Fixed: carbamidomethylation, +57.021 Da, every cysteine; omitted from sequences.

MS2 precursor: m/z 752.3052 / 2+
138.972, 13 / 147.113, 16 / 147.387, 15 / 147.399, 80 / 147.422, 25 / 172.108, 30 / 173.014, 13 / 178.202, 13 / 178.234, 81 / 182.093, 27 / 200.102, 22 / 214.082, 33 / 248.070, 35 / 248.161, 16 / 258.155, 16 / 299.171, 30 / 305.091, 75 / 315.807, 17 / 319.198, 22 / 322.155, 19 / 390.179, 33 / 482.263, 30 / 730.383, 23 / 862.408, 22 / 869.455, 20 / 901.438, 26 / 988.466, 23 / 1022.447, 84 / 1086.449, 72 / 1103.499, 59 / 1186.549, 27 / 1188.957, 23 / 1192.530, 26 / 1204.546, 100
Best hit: SCGICGM(ox)ALTDM(ox)R
Est. probability: 90%
Close rivals: nothing close
Mods: oxidation on M7 and oxidation on M12; Chemical formula: C56H98N18O22S4; Monoisotopic mass: 1502.5986 Da; Explained intensity: 20%; Protein: E3 ubiquitin-protein ligase (LOC113494342, A0A7E5VJS4); Measured neutral mass: 1502.596 Da; Stretches of unproven order: S1-C2, C5-D11, M12-R13
Peak assignments: 322.155: y2; 1086.449: y9; 248.070: b2; 305.091: b3; 258.155: y2-CH4SO; 862.408: y8-CH4SO

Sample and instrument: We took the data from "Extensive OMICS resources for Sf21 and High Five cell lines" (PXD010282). The study's record names Spodoptera frugiperda and Trichoplusia ni. Sample conditions: strain: High Five; material: cells; extract: tryptic peptides, high pH reversed-phase prefractionated; method: MaxQuant Andromeda peak list, HCD FTMS. Digestion protease: trypsin. Multiply charged fragments may be listed at their singly charged m/z, since the data were charge-deconvoluted.